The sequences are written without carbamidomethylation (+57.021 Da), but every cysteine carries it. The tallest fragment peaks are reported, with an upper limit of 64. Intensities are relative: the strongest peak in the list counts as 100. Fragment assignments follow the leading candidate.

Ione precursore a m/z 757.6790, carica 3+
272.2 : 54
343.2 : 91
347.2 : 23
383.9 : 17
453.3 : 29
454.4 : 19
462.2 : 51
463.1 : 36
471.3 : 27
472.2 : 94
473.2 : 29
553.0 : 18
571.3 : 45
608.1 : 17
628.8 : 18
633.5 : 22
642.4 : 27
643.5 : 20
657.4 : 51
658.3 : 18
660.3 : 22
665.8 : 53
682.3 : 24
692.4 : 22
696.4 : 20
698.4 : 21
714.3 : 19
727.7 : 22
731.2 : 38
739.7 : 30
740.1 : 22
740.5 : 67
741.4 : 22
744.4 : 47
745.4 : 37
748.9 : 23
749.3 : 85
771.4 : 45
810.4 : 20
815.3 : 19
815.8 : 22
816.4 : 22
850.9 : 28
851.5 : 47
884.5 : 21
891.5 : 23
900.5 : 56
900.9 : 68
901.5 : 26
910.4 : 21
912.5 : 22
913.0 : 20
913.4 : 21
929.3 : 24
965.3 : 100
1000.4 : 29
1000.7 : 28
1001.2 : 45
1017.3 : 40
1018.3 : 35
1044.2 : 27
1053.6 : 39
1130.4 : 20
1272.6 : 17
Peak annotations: y2 (272.2); y3 or b4 (343.2); b5-H2O (453.3); b5 (471.3); y4 (472.2); y4 isotope (473.2); y5 (571.3); y6 (642.4); b7 (657.4); b7 isotope (658.3); b8 (744.4); y7 (771.4); b17 2+ (815.3); b18 2+ (850.9); a10 (884.5); b19-H2O 2+ (891.5); y8 (900.5); b10 (912.5); y19 2+ or b20 2+ (965.3); b21 2+ (1000.4)
Peptide: LGATQGESPADGEASEEAVEAPR (confidence 0.99)
Bond coverage: 10 of 22 | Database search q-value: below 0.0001 | Source protein: Peroxisomal membrane protein PEX16 (AB1Y20_022122, A0AB34JIL2) | Location: 87-109 | Neutral mass: 2270.015 Da | Order not shown by the fragments: L1-Q5, G6-E7, P9-A10, D11-S15, E20-A21, P22-R23

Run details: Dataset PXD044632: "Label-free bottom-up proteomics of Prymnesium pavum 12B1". The sample was prepared from Prymnesium parvum. Sample details: strain: 12B1; material: lyophilized cell pellet; extract: tryptic peptides (urea/SDS lysate). Proteolysis was carried out with trypsin. Fragmentation was carried out by CID, with Orbitrap Fusion as the instrument. Expect fragment mass errors of up to 0.5 m/z.